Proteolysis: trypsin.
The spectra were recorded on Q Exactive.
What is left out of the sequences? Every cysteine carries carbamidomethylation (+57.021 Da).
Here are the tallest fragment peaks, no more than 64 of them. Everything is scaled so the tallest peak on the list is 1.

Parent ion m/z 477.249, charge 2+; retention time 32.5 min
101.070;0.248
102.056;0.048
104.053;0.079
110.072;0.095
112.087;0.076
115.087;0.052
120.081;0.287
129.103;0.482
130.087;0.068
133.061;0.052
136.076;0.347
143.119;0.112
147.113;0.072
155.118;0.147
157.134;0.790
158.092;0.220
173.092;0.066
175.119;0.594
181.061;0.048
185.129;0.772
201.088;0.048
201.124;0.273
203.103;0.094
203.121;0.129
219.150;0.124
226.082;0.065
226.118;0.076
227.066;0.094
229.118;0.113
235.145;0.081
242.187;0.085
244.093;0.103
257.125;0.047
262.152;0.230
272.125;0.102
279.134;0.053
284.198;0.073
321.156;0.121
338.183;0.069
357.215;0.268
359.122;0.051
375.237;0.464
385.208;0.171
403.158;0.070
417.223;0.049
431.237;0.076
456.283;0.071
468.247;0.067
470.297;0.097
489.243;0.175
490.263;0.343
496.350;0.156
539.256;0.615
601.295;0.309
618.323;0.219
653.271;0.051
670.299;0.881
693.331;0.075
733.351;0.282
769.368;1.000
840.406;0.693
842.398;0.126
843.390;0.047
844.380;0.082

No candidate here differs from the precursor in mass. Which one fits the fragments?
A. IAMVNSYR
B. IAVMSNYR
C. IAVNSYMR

Candidate B.

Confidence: high, 99%
Ion assignments: 769.368 (y6); 670.299 (y5); 157.134 (a2); 185.129 (b2); 840.406 (y7); 539.256 (y4); 175.119 (y1); 136.076 (imm Y); 158.092 (y1-NH3); 321.156 (y2-NH3); 104.053 (imm M); 112.087 (imm R-NH3); 284.198 (b3); 338.183 (y2); 468.247 (parent-H2O 2+); 653.271 (y5-NH3)
Probable second peptide in the scan: LKDIVQDQDLSR/3 at m/z 477.26, with 242.187 (b2); 262.152 (y2); 357.215 (b3); 375.237 (y3); 470.297 (b4); 490.263 (y4); 618.323 (y5); 733.351 (y6)